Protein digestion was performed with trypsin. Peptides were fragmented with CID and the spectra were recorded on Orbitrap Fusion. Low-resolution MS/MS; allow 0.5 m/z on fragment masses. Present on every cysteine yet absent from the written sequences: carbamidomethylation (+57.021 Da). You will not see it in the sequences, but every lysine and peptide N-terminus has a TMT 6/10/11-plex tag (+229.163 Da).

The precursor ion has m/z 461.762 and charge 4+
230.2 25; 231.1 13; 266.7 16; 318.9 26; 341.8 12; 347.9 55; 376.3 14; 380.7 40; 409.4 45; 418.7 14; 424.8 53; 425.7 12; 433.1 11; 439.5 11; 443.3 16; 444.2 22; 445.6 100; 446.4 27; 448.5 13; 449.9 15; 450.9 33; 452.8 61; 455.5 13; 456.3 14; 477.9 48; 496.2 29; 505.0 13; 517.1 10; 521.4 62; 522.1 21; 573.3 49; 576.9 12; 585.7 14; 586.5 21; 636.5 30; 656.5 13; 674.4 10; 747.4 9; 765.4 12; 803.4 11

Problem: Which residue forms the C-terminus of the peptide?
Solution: K = lysine.

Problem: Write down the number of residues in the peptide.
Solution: The peptide has 12 residues.

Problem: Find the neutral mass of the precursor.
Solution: Computed: 1843.019 Da. Method: (m/z − 1.00728) × 4.

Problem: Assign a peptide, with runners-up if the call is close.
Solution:
  TLETESHGLDRK	secure, 99%

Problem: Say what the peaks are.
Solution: y1 (376.3); y2^2 (266.7); y4^2 (380.7); y5^2 (409.4); y6^2 (477.9); y7^2 (521.4); y7^3 (347.9); y8^2 (585.7); y9^2 (636.5); y9^3 (424.8); b2 (444.2); b3 (573.3); b4 (674.4); b5 (803.4); b6^2 (445.6)

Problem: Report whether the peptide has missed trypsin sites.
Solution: The peptide has 1, after R11.

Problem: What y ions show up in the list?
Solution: y1, y2, y4, y5, y6, y7, y8 and y9.

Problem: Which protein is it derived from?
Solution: Signal-induced proliferation-associated 1-like protein 1 (SIPA1L1, O43166), residues 1376 to 1387.

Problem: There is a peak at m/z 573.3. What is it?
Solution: You are looking at b3 at m/z 573.3, which corresponds to the first 3 residues (TLE), charge 1+.